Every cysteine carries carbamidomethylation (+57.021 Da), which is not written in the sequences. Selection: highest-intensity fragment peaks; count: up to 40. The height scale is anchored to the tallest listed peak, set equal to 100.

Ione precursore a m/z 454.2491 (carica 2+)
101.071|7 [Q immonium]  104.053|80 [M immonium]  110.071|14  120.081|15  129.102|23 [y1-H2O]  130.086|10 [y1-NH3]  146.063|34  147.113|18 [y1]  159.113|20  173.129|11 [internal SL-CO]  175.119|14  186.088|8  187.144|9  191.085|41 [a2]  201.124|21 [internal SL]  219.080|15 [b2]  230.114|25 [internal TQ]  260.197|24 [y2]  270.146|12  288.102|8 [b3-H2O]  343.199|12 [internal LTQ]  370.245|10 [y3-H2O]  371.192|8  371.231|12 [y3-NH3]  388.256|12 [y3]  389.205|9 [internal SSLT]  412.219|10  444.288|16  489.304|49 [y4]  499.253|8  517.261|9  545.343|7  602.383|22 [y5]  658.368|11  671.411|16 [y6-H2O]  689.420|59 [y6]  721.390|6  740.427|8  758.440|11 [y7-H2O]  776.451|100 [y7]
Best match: MSSLTQLK
Posterior probability: 0.99
Other contenders: n/a
Modifications: none; Monoisotopic mass: 906.4845 Da; Share of listed intensity explained: 74%; Cleavages seen: 7 of 7; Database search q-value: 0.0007; Residues whose order the peaks leave open: none

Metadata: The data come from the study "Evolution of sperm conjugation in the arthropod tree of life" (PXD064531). The sample: organism: Cuerna striata; material: spermatostyles (pooled from several males); extract: SDS-PAGE gel slice, in-gel tryptic digest; fraction: gel slice 2. Digested with trypsin. Analysis was carried out on Orbitrap Fusion Lumos.